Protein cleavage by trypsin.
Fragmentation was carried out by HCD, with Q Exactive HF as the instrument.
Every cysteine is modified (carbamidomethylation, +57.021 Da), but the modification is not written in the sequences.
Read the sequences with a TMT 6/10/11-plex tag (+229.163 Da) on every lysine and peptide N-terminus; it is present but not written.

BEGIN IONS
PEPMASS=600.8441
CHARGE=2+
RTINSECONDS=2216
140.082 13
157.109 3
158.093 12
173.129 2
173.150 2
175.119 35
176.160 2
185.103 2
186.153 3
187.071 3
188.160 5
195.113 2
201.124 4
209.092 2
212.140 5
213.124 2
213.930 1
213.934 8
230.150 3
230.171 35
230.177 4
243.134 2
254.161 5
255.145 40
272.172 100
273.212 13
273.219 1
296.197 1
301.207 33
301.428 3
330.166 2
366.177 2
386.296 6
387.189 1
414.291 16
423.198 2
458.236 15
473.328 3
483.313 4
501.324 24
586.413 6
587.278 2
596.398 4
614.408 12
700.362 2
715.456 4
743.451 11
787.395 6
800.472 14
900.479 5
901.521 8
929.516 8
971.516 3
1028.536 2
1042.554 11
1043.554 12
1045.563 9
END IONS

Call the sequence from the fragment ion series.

Converting the precursor at m/z 600.8441 (2+) to neutral mass gives 1199.674 Da.

Stepping through the y ions from the C-terminus, beginning from water plus a proton (19.018):
y1 175.119: +156.101 = R
y2 272.172: +97.053 = P
y(n) 458.236: +186.064 = tentatively W, or A + D, or E + G, order unknown
y(n) 587.278: +129.042 = E
y(n) 700.362: +113.084 = L/I
y(n) 787.395: +87.033 = S
y(n) 900.479: +113.084 = L/I
Step from the final y ion to the whole peptide (MH+): 300.20 = A with the terminal +229.16

Reading the b ions from the N-terminus, with a proton (1.007) as the start:
b1 301.207: +300.200 = A with the terminal +229.16
b2 414.291: +113.084 = L/I
b3 501.324: +87.033 = S
b4 614.408: +113.084 = L/I
b5 743.451: +129.043 = E
b6 800.472: +57.021 = G
b7 929.516: +129.044 = E
Whole peptide (MH+, less water) minus the last b ion: 253.15 = tentatively P + R, order unknown

The assignment is AISLEGEPR, and calculation gives its mass as 1199.671 Da. The ladders do not distinguish L from I.

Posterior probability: 0.99
Fragment assignments: y1+ +R = 175.119 | y2+ +P = 272.172 | y4+ +GE = 458.236 | y5+ +E = 587.278 | y6+ +L = 700.362 | y7+ +S = 787.395 | y8+ +I = 900.479 | b1+ +A = 301.207 | b2+ +I = 414.291 | b3+ +S = 501.324 | b4+ +L = 614.408 | b5+ +E = 743.451 | b6+ +G = 800.472 | b7+ +E = 929.516 | y1-H2O+ = 157.109 | y1-NH3+ = 158.093 | y2-H2O+ = 254.161 | y2-NH3+ = 255.145 | b3-H2O+ = 483.313 | b4-H2O+ = 596.398 | a1+ = 273.212 | a2+ = 386.296 | a3+ = 473.328 | a4+ = 586.413 | a5+ = 715.456 | a7+ = 901.521 | IS-CO internal = 173.129 | EG internal = 187.071 | IS internal = 201.124 | LE internal = 243.134 | SLE internal = 330.166 | SLEG internal = 387.189 | whole tag = 230.171